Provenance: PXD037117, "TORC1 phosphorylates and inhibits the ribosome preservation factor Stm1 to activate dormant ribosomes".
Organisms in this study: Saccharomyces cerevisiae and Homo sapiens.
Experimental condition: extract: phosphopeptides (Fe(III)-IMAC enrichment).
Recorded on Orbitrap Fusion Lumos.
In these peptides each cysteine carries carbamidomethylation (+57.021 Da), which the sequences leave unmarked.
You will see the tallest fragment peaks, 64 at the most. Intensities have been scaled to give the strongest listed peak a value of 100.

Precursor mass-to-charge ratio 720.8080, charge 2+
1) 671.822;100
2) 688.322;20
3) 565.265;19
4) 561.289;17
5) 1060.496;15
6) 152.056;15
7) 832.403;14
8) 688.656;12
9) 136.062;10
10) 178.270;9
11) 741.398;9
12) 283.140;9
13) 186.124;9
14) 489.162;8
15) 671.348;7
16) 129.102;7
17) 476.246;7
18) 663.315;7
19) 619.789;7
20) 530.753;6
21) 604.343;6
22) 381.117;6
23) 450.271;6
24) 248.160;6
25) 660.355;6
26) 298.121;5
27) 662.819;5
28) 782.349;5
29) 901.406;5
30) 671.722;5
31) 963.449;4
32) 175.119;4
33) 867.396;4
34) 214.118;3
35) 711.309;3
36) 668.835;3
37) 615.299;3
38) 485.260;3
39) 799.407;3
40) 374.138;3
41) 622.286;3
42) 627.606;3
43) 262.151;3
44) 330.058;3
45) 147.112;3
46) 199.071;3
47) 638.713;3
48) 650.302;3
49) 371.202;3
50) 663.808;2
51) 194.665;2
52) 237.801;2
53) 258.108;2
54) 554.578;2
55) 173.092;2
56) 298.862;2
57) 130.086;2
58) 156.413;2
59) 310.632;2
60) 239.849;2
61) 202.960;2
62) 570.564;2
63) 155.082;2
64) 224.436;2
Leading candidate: NVS(ph)PMGDVPTDTK (prob. 0.99)
PTMs: phosphorylation on S3 | Formula: C56H94N15O25PS | Observed mass: 1439.601 Da | Stretches of unproven order: N1-V2, G6-D7, P9-D11
Assigned peaks: [(129.10, "y1-18"), (130.09, "y1-17"), (147.11, "y1"), (186.12, "a2"), (214.12, "b2"), (248.16, "y2"), (283.14, "b3-98"), (381.12, "b3"), (530.75, "y10(2+)"), (561.29, "y5"), (565.27, "y11-98(2+)"), (660.36, "y6"), (671.82, "prec-98(2+)"), (782.35, "b8-98"), (832.40, "y8"), (963.45, "y9"), (1060.50, "y10")]